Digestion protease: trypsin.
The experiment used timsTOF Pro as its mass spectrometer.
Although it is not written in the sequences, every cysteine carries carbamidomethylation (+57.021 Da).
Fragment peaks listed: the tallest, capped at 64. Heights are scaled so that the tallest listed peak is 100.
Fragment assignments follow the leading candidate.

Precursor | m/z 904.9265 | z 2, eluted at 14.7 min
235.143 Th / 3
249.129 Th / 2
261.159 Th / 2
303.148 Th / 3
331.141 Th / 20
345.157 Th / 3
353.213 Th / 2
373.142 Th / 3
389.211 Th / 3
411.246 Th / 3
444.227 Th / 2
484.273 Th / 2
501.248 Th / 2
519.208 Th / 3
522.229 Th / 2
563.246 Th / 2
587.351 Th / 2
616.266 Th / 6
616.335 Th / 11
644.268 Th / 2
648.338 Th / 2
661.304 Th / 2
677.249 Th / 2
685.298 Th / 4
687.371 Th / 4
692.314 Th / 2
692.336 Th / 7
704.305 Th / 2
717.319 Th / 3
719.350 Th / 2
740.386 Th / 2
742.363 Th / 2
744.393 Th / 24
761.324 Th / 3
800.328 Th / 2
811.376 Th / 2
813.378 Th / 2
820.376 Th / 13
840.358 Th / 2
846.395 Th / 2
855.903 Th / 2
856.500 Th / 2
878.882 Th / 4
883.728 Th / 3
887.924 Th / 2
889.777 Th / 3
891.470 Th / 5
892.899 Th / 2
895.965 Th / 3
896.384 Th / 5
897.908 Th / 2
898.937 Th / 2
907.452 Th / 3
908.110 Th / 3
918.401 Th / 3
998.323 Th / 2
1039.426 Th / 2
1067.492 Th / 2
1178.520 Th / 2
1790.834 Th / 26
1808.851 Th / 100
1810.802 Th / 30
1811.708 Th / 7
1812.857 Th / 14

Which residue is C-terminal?
K (lysine).

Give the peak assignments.
261.159 [y2 +NK], 389.211 [y4 +GA], 616.335 [y7 +GVA], 687.371 [y8 +A], 744.393 [y9 +G], 891.470 [y10 +F], 331.141 [b3 +VAC], 444.227 [b4 +L], 501.248 [b5 +G], 616.266 [b6 +D], 918.401 [b9 +SNT], 811.376 [y17-NH3²⁺], 846.395 [y18-H2O²⁺], 685.298 [b7-H2O], 800.328 [b8-NH3], 303.148 [a3], 1808.851 [prec], 345.157 [ACL internal]

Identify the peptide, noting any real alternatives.
VACLGDSNTFGAGVAGANK
Match probability: 99%

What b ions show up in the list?
b3, b4, b5, b6 and b9.

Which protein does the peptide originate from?
Lipolytic protein G-D-S-L family (Amuc_1259, B2URJ9), residues 530 to 548.

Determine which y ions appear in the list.
y2, y4, y7, y8, y9 and y10.

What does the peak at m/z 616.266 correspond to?
Identity of m/z 616.266: b6 - the first 6 residues (VACLGD), charge 1+.